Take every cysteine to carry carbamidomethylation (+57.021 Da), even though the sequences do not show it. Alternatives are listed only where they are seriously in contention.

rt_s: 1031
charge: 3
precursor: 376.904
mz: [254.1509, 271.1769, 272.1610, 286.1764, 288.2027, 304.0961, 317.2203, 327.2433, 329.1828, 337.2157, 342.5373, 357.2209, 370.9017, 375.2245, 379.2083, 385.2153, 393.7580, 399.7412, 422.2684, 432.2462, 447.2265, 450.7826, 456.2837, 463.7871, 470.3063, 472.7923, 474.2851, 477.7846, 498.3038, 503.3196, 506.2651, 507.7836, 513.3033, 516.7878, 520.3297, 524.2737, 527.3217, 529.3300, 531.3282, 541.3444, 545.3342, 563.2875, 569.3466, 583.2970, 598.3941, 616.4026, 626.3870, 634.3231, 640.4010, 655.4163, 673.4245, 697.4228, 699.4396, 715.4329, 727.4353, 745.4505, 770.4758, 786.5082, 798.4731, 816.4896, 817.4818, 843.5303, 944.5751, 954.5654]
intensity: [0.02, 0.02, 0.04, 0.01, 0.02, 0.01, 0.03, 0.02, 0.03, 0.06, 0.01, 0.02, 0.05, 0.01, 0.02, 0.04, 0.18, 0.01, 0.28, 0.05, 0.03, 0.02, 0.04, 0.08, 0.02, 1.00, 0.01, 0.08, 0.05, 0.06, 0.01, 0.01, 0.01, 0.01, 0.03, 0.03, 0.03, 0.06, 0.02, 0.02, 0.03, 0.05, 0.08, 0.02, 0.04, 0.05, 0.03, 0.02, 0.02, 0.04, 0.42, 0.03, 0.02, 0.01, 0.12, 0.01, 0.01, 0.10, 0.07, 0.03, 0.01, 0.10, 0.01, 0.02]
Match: LAKETAAILAK, likely
Measured neutral mass: 1127.690 Da
Interpreted peaks: 272.1610 b5++ | 329.1828 int. AKE | 370.9017 parent-H2O+++ | 399.7412 b8++ | 456.2837 b9++ | 463.7871 y9-H2O++ | 472.7923 y9++ | 770.4758 a8 | 798.4731 b8 | 816.4896 y8 | 944.5751 y9
Likely also present: VRELAMDGIK, 3+, precursor 377.88. Ions: 317.2203 y3 | 432.2462 y4 | 498.3038 b4 | 563.2875 y5 | 634.3231 y6

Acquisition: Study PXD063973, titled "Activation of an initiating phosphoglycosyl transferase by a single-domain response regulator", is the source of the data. Sample from Myxococcus xanthus DK 1622. Experimental condition: strain: DK1622 background; material: cells. Proteolysis: trypsin. Mass spectrometer Orbitrap Exploris 480, fragmentation HCD.